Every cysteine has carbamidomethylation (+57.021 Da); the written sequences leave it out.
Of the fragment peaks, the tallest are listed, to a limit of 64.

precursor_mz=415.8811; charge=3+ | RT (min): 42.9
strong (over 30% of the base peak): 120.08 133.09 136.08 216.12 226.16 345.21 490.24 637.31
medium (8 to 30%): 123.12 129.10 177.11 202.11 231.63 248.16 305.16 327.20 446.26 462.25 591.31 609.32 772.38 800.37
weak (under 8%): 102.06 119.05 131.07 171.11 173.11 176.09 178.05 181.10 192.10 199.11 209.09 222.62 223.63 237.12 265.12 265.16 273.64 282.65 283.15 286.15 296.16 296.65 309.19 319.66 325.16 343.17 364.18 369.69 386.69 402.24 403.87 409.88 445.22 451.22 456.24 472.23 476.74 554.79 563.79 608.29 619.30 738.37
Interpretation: ERGFFYTPKT - very high
Mods: none
Cleavages seen: 8 of 9
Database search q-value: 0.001
Precursor neutral mass: 1244.621 Da
What each peak is:
- 102.06: a1
- 120.08: immonium F
- 136.08: immonium Y
- 171.11: internal TP-CO
- 173.11: y3++
- 181.10: internal TP-H2O
- 199.11: internal TP
- 223.63: y4++
- 226.16: internal PK
- 237.12: internal YT-CO
- 248.16: y2
- 265.12: internal YT
- 286.15: b2
- 296.16: y5-H2O++
- 296.65: y5-NH3++
- 325.16: b3-H2O
- 327.20: y3-H2O
- 343.17: b3
- 345.21: y3
- 369.69: y6-H2O++
- 409.88: precursor-H2O+++
- 446.26: y4
- 451.22: b7++
- 462.25: a4
- 472.23: b4-H2O
- 490.24: b4
- 554.79: b9-H2O++
- 563.79: b9++
- 591.31: y5-H2O
- 609.32: a5
- 619.30: b5-H2O
- 637.31: b5
- 772.38: a6
- 800.37: b6

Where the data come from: Origin (species): Homo sapiens. Sample details: genotype: wild type. Enzyme field: none; sample not digested. Instrument used: Orbitrap Exploris 480.